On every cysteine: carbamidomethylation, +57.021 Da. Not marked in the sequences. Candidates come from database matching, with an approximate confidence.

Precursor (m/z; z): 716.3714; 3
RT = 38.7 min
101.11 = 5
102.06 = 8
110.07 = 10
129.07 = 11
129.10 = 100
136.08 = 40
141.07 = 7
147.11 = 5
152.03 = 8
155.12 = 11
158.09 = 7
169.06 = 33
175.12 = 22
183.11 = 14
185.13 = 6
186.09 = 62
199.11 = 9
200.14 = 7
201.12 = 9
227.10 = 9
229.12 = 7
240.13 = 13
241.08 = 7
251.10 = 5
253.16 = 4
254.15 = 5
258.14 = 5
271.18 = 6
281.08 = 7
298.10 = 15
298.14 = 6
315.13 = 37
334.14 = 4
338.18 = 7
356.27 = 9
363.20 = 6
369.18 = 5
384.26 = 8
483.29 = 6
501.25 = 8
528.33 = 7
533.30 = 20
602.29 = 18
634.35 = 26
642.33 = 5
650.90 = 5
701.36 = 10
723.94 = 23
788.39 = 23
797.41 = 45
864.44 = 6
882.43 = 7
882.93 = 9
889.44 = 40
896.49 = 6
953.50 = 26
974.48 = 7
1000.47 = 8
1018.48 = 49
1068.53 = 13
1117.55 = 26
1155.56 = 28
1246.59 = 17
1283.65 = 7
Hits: {"KAAITSYEKSDGVYTGLSTR": "very high"}
Modifications: none; Mass error: +0.8 ppm; Cleavages seen: 14 of 19; Protein match: High affinity immunoglobulin epsilon receptor subunit gamma (FCER1G, P30273); Protein positions: 52-71; Order not fixed by the main ion series: K1-A2, T5-S6, Y7-E8, G16-L17, S18-T19
Interpreted peaks: 797.41 y7, 136.08 imm. Y, 1155.56 y11, 634.35 y6, 953.50 y9, 788.39 y14++, 175.12 y1, 533.30 y5, 183.11 b2-NH3, 1068.53 y10, 240.13 internal-GLS-H2O, 356.27 a4, 102.06 imm. E, 384.26 b4, 158.09 y1-NH3, 974.48 y18++, 1283.65 y12, 200.14 b2, 864.44 b8, 896.49 y8, 271.18 b3, 363.20 y3, 254.15 b3-NH3, 642.33 y12++, 258.14 internal-GLS, 101.11 a1, 253.16 b3-H2O

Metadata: The sample under study is from Homo sapiens. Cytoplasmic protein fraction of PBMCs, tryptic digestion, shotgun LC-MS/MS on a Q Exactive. Cleavage enzyme: trypsin. Method used for fragmentation: HCD.